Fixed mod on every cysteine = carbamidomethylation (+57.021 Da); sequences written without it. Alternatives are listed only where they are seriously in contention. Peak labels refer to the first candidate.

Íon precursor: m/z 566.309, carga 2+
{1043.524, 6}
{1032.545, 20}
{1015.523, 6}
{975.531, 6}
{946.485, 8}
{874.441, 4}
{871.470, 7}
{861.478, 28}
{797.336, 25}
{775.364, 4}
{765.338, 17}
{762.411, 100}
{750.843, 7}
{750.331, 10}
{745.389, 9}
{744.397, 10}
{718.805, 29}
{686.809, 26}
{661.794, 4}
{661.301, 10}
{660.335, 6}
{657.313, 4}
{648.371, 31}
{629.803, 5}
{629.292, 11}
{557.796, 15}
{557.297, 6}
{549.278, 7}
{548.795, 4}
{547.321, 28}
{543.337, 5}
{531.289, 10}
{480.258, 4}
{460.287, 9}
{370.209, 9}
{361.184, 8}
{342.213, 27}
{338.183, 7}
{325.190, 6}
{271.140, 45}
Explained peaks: y4 460.287, y5 +S 547.321, y6 +T 648.371, y7 +N 762.411, y8 +V 861.478, y9 +N 975.531, y10 +G 1032.545, b3 +VGN 271.140, b4 +V 370.209, y3-NH3 342.213, y7-H2O 744.397, y7-NH3 745.389, y10-NH3 1015.523, precursor-NH3^2 557.796
Suggested sequence: VGNVNTSTIAR 99%
Modifications: none | Calculated monoisotopic mass: 1130.6044 Da | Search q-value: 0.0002 | Species: Myxococcus xanthus | Neutral mass: 1130.603 Da | Residues whose order the peaks leave open: T8-R11

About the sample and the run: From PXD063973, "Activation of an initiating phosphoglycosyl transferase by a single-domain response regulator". Organism of origin: Myxococcus xanthus DK 1622. Sample details: strain: DK1622 background; material: cells. The peptides come from proteins digested with trypsin. The instrument in this experiment was Orbitrap Exploris 480; ions were fragmented by HCD.